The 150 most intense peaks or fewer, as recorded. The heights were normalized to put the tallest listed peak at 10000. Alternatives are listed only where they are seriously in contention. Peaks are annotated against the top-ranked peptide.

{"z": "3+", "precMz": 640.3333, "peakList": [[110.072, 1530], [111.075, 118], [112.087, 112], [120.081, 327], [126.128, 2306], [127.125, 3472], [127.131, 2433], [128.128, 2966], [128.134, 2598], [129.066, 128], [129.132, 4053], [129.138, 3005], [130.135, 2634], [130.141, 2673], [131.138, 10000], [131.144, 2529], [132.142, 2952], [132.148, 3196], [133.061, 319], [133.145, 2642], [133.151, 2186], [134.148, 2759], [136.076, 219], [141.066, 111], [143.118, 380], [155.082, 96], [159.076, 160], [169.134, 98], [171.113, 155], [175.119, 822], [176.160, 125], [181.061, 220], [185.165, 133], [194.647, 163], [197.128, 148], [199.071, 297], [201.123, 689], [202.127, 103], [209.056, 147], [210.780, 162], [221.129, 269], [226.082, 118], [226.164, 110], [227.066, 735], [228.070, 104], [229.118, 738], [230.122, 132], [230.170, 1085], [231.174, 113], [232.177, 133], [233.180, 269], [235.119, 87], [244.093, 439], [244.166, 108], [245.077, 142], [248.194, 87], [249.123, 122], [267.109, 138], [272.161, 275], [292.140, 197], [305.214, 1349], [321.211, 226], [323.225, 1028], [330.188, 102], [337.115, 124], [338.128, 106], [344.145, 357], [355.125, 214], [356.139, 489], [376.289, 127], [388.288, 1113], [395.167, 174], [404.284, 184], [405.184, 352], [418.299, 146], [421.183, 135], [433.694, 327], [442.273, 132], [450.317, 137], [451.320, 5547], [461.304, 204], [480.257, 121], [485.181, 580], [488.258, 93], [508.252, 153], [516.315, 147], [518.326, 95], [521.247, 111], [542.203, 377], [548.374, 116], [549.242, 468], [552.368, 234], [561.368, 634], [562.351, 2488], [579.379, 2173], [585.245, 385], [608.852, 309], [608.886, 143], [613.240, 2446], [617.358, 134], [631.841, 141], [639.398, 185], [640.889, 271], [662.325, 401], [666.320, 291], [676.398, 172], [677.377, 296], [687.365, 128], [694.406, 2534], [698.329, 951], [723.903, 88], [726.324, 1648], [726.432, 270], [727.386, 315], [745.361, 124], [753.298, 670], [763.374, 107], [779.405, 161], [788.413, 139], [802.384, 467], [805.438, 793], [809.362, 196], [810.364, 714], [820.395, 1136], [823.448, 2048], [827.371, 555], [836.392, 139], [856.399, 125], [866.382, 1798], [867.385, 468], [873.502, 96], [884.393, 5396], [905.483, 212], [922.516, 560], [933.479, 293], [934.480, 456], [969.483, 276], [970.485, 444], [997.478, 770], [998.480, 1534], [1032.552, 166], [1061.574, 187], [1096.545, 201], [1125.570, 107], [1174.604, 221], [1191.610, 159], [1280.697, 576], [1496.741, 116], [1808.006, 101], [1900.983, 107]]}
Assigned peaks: 110.072: Imm-H, 111.075: Imm-H+i, 126.128: reporter ion, 127.125: reporter ion, 127.131: reporter ion, 128.128: reporter ion, 128.134: reporter ion, 129.066: internal-GA, 129.132: reporter ion, 129.138: reporter ion, 130.135: reporter ion, 130.141: reporter ion, 131.138: reporter ion, 131.144: reporter ion, 132.142: reporter ion, 132.148: reporter ion, 133.145: reporter ion, 133.151: reporter ion, 134.148: reporter ion, 141.066: internal-TG-H2O, 143.118: internal-GI-CO, 159.076: internal-TG, 171.113: internal-GI, 201.123: internal-VE-CO, 202.127: internal-VE-CO+i, 226.164: y1²⁺, 227.066: internal-ED-H2O, 228.070: internal-ED-H2O+i, 229.118: internal-VE, 230.122: internal-VE+i, 244.093: internal-DQ, 245.077: internal-ED, 272.161: internal-ITG, 305.214: cleaved tag, 338.128: b3-H2O, 344.145: internal-VED, 356.139: b3, 405.184: b8-H2O²⁺, 433.694: b9-H2O²⁺, 451.320: y1, 485.181: b4, 542.203: b5, 561.368: y2-H2O, 562.351: y2-NH3, 579.379: y2, 585.245: a6, 613.240: b6, 676.398: y3-H2O, 677.377: y3-NH3, 694.406: y3, 698.329: a7, 726.324: b7, 805.438: y4-H2O, 809.362: b8-H2O, 823.448: y4, 827.371: b8, 856.399: a9, 866.382: b9-H2O, 867.385: b9-H2O+i, 884.393: b9, 905.483: y5-NH3, 922.516: y5, 969.483: a10, 997.478: b10, 1096.545: b11
Shortlist:
1. MAH(+15.99)EGAITGIVEDQK(+304.21) [50%]
2. M(+15.99)AHEGAITGIVEDQK(+304.21) [45%]
Too few site-determining ions to place the modification firmly.
Taxon: Python bivittatus

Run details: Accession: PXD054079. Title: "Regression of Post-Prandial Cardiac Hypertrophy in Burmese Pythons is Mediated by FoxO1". Taxon: Python bivittatus. The sample: material: heart ventricle tissue; mixed: pooled feeding timepoints (TMT multiplex). Digestion enzyme: trypsin. Instrument of acquisition: Q Exactive HF-X. Multiply charged fragments may be listed at their singly charged m/z, since the data were charge-deconvoluted.